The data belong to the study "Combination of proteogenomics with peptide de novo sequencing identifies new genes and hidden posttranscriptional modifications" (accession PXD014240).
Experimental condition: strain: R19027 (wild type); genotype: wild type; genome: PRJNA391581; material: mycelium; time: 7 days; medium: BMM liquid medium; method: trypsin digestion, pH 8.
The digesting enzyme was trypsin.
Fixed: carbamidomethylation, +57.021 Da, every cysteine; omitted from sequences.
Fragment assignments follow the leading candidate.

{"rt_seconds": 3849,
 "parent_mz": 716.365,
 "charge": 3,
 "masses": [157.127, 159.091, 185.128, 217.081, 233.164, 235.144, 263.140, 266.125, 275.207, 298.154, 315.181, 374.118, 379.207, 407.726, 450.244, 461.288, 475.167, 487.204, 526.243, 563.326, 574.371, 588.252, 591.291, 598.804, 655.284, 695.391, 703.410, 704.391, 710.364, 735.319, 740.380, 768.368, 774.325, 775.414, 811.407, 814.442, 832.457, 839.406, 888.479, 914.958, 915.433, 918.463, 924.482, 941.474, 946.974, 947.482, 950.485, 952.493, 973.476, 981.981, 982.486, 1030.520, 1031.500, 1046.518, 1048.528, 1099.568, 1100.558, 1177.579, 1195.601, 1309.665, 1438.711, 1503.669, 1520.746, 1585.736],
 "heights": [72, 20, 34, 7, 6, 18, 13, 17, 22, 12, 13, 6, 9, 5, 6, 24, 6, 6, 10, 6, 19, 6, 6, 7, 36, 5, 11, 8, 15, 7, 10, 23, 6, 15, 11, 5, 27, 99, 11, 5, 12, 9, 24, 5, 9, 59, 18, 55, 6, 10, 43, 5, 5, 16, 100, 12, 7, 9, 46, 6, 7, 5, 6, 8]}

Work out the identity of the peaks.
* 1048.53 = y8
* 839.41 = b8
* 947.48 = y7
* 952.49 = b9
* 1195.60 = y9
* 185.13 = b2
* 832.46 = y6
* 461.29 = y3
* 275.21 = y2
* 159.09 = imm. W
* 574.37 = y4
* 266.13 = internal AGH
* 710.36 = b7
* 775.41 = b8-CH4SO
* 315.18 = internal WK
* 1099.57 = b10
* 703.41 = y5
* 811.41 = a8
* 981.98 = y16++
* 379.21 = internal IAGH
* 1177.58 = y9-H2O
* 217.08 = internal TD
* 450.24 = b5
* 487.20 = internal DEEL
* 475.17 = internal TDEE
* 374.12 = internal DEE
* 973.48 = y16-NH3++
* 563.33 = b6
* 1031.50 = y8-NH3
* 814.44 = y6-H2O
* 407.73 = y6-H2O++
* 1030.52 = y8-H2O

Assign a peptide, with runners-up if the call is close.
{"AIAGHLM[Oxidation]ELFTDEELWKK": "confident, 99%"}

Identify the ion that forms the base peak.
It is y8 at m/z 1048.528: the last 8 residues (TDEELWKK), charge 1+.

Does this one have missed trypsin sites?
1 missed, following K17.

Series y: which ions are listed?
y2, y3, y4, y5, y6, y7, y8, y9 and y16.

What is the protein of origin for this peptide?
Glycosyl transferase family 1 domain-containing protein (SMACR_05699, A0A8S8ZNX9), residues 779 to 796.